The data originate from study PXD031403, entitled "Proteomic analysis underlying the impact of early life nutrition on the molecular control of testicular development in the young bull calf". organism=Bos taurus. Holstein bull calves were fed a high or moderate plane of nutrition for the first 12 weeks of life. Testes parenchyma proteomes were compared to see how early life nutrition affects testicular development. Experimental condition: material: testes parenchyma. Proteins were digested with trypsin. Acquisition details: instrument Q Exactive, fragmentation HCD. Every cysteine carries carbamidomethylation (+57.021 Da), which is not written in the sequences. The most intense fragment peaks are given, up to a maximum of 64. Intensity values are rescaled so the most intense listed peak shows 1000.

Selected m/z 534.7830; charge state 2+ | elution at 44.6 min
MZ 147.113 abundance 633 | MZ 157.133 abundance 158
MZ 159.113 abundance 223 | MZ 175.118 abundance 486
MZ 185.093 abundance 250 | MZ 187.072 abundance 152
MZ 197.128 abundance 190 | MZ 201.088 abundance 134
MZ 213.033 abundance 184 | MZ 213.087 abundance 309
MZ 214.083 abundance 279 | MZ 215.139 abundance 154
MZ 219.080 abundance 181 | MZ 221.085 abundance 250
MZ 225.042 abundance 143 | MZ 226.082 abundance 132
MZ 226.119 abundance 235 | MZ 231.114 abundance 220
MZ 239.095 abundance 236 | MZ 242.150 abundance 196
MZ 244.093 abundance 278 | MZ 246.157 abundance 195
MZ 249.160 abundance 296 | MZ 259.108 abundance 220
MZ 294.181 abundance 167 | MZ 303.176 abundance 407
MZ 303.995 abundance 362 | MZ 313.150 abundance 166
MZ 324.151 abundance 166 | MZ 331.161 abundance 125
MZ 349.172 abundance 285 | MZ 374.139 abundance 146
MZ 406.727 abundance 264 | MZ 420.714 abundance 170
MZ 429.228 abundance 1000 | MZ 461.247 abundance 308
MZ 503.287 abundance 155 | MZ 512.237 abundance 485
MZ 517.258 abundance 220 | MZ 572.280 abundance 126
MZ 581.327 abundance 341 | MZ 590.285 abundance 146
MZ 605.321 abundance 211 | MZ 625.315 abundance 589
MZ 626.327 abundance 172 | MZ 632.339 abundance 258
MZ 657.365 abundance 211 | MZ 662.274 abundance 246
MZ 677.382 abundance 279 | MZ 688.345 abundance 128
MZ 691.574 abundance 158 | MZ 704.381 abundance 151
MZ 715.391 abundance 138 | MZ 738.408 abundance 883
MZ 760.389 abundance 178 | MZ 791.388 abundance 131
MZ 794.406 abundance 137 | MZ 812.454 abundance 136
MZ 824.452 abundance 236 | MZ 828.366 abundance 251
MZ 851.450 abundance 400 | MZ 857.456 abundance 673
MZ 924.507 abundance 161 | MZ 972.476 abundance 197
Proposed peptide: GSSVLLYSDK
Confidence: 0.99
Modifications: none | Monoisotopic mass: 1067.5499 Da | Error: +1.5 ppm | Explained intensity: 22% | Bonds covered: 6 of 9 | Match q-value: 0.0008 | Protein match: sphinganine-1-phosphate aldolase (SGPL1, A0A3Q1LM94) | Protein positions: 390-399 | Taxon: Bos taurus | Observed mass: 1067.551 Da | Order not shown by the fragments: G1-S2, S3-V4, S8-D9
What each peak is:
- y1, 147.11
- b3-H2O, 214.08
- b4-H2O, 313.15
- b4, 331.16
- y3, 349.17
- y4, 512.24
- y5, 625.32
- y6, 738.41
- y8, 924.51